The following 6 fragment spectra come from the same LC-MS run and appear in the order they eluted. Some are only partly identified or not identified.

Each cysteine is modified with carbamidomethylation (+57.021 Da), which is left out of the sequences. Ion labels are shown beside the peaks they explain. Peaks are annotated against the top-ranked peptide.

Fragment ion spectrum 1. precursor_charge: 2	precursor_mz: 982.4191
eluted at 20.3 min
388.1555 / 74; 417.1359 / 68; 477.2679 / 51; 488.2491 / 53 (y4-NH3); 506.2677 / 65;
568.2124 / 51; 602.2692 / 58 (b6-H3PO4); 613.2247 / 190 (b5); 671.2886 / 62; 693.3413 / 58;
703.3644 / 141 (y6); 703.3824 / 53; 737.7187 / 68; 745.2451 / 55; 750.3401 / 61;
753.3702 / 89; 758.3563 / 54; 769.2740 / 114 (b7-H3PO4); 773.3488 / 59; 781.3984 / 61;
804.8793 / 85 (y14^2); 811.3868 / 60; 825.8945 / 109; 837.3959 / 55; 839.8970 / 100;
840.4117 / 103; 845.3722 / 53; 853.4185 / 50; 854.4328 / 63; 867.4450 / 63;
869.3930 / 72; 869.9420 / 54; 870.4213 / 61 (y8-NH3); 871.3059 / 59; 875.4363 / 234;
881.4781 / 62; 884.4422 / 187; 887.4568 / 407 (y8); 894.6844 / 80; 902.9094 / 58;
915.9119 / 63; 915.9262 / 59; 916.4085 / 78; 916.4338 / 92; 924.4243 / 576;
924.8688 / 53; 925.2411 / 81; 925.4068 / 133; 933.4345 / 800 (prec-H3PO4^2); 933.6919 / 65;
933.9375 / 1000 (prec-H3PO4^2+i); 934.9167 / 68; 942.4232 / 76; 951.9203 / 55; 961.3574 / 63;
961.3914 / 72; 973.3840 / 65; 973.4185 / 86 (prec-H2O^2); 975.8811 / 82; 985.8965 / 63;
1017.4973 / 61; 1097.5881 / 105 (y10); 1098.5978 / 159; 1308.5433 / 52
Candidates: {"TSS(ph)KESS(ph)PIPSPTSDRK": "speculative, 35%", "T(ph)SSKESS(ph)PIPSPTSDRK": "speculative, 25%", "TS(ph)SKESS(ph)PIPSPTSDRK": "speculative, 20%"}
Localization is not certain.
Neutral mass: 1962.824 Da

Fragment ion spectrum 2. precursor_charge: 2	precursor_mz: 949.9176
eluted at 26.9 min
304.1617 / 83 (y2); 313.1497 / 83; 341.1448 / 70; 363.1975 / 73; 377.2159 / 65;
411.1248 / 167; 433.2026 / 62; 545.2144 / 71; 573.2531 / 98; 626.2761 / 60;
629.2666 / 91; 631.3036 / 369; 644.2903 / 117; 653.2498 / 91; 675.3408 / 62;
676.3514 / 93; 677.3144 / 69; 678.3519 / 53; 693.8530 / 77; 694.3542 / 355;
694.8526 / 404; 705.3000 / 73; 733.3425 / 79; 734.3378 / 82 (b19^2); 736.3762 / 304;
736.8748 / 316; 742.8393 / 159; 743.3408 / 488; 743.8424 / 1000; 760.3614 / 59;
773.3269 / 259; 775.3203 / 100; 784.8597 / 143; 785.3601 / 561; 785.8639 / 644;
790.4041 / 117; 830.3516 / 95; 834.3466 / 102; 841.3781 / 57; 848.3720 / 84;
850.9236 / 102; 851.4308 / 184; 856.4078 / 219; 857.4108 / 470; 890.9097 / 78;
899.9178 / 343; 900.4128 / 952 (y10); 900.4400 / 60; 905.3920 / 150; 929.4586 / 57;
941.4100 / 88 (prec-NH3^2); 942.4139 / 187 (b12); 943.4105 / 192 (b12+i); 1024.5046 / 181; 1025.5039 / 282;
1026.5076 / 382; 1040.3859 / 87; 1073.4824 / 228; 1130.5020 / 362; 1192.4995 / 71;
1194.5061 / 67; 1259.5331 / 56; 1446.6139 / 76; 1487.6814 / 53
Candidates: {"M(ox)AGAPRGGGGGGGGAGEPGGAER": "tentative, 55%"}
Neutral mass: 1897.821 Da

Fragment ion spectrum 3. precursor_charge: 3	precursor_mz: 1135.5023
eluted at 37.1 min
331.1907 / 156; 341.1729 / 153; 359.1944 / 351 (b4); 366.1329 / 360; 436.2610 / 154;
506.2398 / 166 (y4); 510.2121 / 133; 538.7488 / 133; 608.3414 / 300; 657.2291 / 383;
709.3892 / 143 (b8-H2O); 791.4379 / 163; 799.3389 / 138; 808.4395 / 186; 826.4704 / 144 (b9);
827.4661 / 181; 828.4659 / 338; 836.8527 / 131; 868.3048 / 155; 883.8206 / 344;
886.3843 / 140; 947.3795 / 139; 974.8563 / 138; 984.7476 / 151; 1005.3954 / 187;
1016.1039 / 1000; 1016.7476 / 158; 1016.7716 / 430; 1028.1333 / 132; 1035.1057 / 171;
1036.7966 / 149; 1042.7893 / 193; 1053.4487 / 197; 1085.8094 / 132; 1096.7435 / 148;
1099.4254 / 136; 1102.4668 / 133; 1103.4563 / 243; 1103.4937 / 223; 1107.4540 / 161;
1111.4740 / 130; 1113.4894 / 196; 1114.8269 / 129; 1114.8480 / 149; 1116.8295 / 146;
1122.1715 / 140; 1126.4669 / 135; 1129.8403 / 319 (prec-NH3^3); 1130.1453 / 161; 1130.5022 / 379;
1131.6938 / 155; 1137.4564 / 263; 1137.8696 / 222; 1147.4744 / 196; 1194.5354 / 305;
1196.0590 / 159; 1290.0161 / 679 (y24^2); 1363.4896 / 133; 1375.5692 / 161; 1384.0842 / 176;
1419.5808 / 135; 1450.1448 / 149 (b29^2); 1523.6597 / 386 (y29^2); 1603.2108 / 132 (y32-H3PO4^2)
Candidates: {"TVGTPIASVPGSTNTGTVPGSEKDSDS(ph)M(ox)ETEEK": "speculative, 25%", "TVGTPIASVPGSTNTGTVPGSEKDS(ph)DSM(ox)ETEEK": "speculative, 20%", "TVGTPIASVPGSTNTGTVPGS(ph)EKDSDSM(ox)ETEEK": "speculative, 5%"}
Localization is not certain.
Neutral mass: 3403.485 Da

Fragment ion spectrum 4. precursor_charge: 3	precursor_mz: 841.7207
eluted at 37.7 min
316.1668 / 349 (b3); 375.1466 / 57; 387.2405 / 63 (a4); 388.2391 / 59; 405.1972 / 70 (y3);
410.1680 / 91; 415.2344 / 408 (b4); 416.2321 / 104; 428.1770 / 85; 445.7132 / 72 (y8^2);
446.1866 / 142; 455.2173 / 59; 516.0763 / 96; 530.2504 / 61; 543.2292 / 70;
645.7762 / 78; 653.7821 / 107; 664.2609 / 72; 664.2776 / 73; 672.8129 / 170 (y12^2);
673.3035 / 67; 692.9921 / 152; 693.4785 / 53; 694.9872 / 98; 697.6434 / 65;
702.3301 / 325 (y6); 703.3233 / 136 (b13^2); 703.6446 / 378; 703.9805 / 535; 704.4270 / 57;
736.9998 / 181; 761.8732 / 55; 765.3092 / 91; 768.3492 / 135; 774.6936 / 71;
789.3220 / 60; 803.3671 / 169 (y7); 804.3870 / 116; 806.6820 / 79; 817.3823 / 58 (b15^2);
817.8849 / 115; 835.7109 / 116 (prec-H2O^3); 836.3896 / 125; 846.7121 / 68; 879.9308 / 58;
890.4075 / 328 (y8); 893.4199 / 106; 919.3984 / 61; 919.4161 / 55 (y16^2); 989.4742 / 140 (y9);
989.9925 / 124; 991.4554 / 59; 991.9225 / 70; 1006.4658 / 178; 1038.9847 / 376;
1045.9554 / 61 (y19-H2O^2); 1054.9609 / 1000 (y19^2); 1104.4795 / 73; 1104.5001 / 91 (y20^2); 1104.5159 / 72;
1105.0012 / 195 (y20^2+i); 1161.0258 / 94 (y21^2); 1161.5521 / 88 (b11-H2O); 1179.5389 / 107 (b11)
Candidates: {"AMIVPSSPS(ph)KTPEEVSTPAEEEK": "speculative, 35%", "AMIVPSS(ph)PSKTPEEVSTPAEEEK": "speculative, 35%", "AMIVPSSPSKT(ph)PEEVSTPAEEEK": "speculative, 25%", "AMIVPS(ph)SPSKTPEEVSTPAEEEK": "speculative, 5%"}
Localization is not certain.
Source protein: Ankyrin-2 (ANK2, Q01484) | Neutral mass: 2522.140 Da

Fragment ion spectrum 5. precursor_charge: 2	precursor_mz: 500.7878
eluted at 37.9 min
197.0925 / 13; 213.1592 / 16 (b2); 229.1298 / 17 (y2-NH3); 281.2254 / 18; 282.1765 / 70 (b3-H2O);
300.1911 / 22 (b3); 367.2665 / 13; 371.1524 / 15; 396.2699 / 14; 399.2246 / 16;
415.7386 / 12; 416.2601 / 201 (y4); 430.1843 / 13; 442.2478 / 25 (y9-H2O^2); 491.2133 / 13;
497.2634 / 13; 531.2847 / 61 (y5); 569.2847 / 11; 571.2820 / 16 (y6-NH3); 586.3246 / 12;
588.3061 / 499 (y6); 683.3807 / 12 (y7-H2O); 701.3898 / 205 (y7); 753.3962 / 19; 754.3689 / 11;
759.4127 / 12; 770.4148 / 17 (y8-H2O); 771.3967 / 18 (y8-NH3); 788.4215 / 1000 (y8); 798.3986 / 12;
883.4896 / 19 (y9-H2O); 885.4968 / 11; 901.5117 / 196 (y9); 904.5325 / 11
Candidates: {"VLSIGDGIAR": "firm, 98%"}
Molecular formula: C43H77N13O14 | Source protein: ATP synthase F(1) complex subunit alpha, mitochondrial (ATP5F1A, P25705) | Neutral mass: 999.561 Da

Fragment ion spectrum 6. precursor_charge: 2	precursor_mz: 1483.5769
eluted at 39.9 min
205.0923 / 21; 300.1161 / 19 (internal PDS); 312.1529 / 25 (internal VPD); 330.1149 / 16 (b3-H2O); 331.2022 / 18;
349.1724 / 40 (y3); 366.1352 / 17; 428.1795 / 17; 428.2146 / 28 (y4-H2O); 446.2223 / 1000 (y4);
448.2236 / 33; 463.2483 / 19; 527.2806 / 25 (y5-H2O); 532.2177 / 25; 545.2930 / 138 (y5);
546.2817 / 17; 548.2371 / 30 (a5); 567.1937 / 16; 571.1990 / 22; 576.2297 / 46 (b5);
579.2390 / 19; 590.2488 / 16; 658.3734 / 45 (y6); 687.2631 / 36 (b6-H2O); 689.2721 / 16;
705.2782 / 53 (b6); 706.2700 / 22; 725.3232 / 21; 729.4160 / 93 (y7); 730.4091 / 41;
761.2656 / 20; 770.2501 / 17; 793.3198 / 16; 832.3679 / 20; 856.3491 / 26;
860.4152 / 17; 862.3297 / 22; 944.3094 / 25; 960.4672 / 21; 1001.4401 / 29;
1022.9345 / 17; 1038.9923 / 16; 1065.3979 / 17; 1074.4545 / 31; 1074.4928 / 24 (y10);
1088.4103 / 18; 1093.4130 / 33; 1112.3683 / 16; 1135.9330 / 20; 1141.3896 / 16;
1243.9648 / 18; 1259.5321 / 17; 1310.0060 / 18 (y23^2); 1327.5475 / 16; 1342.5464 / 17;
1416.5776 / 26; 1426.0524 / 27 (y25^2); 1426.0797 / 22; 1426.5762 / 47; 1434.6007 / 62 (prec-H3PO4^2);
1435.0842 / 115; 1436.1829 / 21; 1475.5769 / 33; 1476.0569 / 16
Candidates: {"DTMDLESS(ph)SSEEEKEDDDDALVPDSK": "speculative, 25%", "DTMDLESSSS(ph)EEEKEDDDDALVPDSK": "speculative, 20%", "DTMDLES(ph)SSSEEEKEDDDDALVPDSK": "speculative, 20%", "DTMDLESSS(ph)SEEEKEDDDDALVPDSK": "speculative, 20%"}
Localization is not certain.
Source protein: Transport and Golgi organization protein 1 homolog (MIA3, Q5JRA6) | Neutral mass: 2965.139 Da

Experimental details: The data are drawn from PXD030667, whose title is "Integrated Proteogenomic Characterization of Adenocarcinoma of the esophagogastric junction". The sample under study is from Homo sapiens. Peptides were generated by digestion with trypsin. Spectrometer: autoflex.